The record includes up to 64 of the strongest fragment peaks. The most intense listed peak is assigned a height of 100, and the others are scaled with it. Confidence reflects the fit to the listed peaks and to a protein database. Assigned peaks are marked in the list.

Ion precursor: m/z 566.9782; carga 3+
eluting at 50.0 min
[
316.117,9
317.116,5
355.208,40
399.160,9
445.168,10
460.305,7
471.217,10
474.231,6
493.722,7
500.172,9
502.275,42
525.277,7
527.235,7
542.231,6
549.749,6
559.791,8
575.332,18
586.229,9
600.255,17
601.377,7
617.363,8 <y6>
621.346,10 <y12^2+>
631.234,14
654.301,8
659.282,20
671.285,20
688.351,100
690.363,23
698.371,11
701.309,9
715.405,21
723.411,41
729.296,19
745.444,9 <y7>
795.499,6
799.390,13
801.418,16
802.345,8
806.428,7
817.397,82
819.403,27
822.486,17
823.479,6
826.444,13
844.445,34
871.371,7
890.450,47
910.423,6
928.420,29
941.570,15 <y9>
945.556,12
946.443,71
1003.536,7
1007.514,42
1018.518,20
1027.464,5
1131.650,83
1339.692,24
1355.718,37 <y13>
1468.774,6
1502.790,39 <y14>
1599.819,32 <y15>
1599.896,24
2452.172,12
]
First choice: VPFNGQDPVKGQVSVK [90%]
PTMs: none; Chemical formula: C76H123N21O23; Calculated mass: 1697.9101 Da; Precursor mass error: +1.6 ppm; Cleavages seen: 7 of 15; Protein: Elafin (PI3, P19957); Location: 39-54; Observed mass: 1697.913 Da

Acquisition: The sample originates from Homo sapiens. Recorded for this sample: material: esophageal biopsy. Protease used: trypsin. Run on timsTOF Pro 2.